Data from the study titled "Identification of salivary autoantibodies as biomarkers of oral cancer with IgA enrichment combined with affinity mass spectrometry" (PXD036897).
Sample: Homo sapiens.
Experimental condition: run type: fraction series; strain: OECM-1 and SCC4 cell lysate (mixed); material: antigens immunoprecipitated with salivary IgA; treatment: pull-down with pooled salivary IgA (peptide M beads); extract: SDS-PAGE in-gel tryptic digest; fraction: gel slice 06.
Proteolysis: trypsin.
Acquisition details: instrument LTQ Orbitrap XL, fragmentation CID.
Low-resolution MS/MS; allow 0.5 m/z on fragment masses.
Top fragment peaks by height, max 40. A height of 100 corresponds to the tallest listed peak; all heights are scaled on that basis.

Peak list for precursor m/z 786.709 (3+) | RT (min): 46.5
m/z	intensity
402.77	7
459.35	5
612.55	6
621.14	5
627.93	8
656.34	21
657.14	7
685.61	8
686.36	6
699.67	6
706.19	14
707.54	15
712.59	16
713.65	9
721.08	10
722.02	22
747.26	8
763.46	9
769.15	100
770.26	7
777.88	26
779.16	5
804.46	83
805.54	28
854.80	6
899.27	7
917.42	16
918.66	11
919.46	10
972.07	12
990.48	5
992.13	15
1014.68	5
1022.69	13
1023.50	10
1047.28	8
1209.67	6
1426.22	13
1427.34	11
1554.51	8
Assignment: KGETFSC[+47.9847]M[+15.9949]VGHEALPLAFTQK [high, 90%]
Calculated mass: 2357.1032 Da; Backbone bonds with an ion: 12 of 20; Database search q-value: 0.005; Precursor neutral mass: 2357.105 Da; Order not shown by the fragments: K1-E3, F5-S6, P15-F18, T19-K21
Ions assigned: 402.77 -> y7++; 459.35 -> y8++; 621.14 -> b11++; 627.93 -> y11++; 656.34 -> y12++; 685.61 -> b12++; 706.19 -> y13++; 712.59 -> b13-H2O++ or b13-NH3++; 721.08 -> b13++; 769.15 -> b14-H2O++ or b14-NH3++; 777.88 -> b14++; 779.16 -> y14++; 804.46 -> y7; 805.54 -> y7 iso1; 854.80 -> y15++; 917.42 -> y8; 972.07 -> y17++; 992.13 -> b18++; 1022.69 -> y18++; 1047.28 -> b9; 1554.51 -> b14